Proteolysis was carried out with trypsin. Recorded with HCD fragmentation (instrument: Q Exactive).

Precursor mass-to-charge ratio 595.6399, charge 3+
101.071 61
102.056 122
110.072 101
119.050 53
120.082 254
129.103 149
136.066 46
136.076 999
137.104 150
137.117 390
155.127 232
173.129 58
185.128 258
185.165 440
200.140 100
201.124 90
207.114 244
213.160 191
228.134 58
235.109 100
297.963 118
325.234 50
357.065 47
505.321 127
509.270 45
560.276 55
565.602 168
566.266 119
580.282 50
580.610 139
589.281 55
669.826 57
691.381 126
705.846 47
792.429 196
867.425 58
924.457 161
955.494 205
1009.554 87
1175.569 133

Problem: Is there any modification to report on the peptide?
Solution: Affirmative: a heavy SILAC label on K14 and a heavy SILAC label on R15.

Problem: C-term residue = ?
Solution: R = arginine.

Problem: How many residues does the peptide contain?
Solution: 15 residues long.

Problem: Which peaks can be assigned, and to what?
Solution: 102.056 immonium E; 136.076 immonium Y; 185.128 y1; 185.165 a2; 207.114 internal-YA-CO; 213.160 b2; 235.109 internal-YA; 505.321 y4; 669.826 y11++; 691.381 y6; 792.429 y7; 955.494 y8; 1175.569 y10

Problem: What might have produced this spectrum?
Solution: VLYAYGYYTGEPSK[Label:13C(6)15N(2)]R[Label:13C(6)15N(4)], probability 0.99

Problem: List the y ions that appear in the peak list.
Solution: y1, y4, y6, y7, y8, y10 and y11.